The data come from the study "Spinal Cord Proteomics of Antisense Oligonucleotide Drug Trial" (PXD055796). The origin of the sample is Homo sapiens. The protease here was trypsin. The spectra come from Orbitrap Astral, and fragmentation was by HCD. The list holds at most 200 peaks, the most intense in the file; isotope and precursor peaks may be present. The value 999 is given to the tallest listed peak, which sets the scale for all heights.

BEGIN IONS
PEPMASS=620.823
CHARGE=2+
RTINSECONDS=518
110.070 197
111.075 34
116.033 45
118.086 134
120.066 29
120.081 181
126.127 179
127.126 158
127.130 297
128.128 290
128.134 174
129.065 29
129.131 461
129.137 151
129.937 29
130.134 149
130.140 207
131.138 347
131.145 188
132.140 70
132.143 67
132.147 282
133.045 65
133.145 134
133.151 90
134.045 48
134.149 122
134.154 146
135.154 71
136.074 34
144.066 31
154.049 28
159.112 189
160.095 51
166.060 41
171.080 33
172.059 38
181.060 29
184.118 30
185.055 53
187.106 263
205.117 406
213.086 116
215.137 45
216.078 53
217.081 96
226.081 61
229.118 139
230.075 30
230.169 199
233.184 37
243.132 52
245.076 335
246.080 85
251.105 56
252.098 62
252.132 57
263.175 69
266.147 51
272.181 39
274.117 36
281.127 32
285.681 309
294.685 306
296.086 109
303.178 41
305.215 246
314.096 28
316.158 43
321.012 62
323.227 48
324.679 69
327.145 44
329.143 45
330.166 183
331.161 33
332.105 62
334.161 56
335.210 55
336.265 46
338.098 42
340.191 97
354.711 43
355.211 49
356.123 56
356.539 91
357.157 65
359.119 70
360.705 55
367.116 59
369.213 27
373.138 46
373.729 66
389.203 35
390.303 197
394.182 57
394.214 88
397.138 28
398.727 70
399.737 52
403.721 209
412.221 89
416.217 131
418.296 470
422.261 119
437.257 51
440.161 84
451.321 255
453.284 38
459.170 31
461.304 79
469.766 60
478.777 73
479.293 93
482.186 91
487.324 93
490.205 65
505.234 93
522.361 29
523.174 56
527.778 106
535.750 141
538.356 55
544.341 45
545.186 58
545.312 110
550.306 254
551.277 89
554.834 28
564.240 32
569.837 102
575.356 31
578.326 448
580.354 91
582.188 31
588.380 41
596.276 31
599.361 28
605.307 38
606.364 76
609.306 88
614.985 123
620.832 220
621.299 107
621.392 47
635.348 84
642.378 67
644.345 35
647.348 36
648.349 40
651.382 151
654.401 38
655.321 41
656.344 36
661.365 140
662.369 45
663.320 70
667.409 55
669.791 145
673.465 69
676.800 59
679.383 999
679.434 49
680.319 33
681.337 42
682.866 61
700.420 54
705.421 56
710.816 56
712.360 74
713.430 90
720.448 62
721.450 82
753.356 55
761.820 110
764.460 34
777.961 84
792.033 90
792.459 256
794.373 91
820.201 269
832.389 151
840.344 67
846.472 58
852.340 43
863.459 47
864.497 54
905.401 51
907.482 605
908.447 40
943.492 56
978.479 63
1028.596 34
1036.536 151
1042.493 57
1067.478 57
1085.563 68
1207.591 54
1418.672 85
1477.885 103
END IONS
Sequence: (+304.21)-LC(+57.02)TLDESV [near certain, 99%]
Formula: C46[13C]7H90N10[15N]2O19S
Monoisotopic mass: 1239.6341 Da
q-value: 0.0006
Taxon: Homo sapiens
Observed mass: 1239.631 Da
Specificity: one end was not made by the enzyme
Stretches of unproven order: none
Assigned peaks:
118.086	y(1)
126.127	tag reporter
127.126	tag reporter
127.130	tag reporter
128.128	tag reporter
128.134	tag reporter
129.131	tag reporter
129.137	tag reporter
130.134	tag reporter
130.140	tag reporter
131.138	tag reporter
131.145	tag reporter
132.140	tag reporter
132.143	tag reporter
132.147	tag reporter
133.145	tag reporter
133.151	tag reporter
134.149	tag reporter
134.154	tag reporter
135.154	tag reporter
187.106	y(2)-H2O
205.117	y(2)
305.215	intact tag
330.166	int(TLD)
334.161	y(3)
390.303	a(1)
418.296	b(1)
578.326	b(2)
651.382	a(3)
661.365	b(3)-H2O
662.369	b(3)-H2O+i
663.320	y(6)
679.383	b(3)
764.460	a(4)
792.459	b(4)
907.482	b(5)
1036.536	b(6)